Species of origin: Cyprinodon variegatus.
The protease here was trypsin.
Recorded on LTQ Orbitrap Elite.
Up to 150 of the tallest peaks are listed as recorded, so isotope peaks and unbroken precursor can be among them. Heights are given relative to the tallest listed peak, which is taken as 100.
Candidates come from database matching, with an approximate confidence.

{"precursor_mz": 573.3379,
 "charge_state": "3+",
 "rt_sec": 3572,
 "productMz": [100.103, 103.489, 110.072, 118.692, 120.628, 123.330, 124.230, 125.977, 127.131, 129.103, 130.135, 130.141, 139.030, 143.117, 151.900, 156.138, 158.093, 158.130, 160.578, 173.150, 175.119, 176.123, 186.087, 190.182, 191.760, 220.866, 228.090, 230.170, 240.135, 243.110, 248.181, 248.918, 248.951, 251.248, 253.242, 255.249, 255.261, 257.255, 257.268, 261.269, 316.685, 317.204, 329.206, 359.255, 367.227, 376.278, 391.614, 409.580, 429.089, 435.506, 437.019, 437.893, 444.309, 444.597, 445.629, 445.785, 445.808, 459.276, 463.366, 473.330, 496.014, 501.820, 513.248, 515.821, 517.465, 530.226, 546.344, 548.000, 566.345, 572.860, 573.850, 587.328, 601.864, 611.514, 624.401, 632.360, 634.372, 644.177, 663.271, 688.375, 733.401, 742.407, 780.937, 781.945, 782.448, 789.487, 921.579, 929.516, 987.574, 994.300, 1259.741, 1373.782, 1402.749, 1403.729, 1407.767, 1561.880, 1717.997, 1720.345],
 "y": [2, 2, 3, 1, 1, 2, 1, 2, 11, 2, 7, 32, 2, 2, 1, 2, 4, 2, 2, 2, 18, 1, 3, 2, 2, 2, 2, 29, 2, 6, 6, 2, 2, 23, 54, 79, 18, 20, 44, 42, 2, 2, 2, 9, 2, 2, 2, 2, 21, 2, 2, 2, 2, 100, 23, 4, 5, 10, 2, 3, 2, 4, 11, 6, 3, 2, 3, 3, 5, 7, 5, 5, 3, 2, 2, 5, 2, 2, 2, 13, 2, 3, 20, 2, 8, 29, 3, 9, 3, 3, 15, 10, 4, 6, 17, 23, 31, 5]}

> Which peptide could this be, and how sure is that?
(tmt)-SK(tmt)DQITAGNAVR 0.99

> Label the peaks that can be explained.
y1+ (175.119), y6+ (587.328), y7+ (688.375), y9+ (929.516), b1+ (317.204), b3+ (789.487), b5++ (515.821), b6++ (566.345), b7++ (601.864), b8+ (1259.741), b9+ (1373.782), y1-NH3+ (158.093), parent+ (1717.997), intact tag (230.170), tag reporter (127.131), tag reporter (130.135), tag reporter (130.141), y1+ isotope (176.123)

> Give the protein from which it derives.
PurE domain-containing protein (A0A3Q2CUQ0), residues 637 to 648.

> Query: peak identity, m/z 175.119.
Ion y1+ is the peak at m/z 175.119: the last residue (R), charge 1+.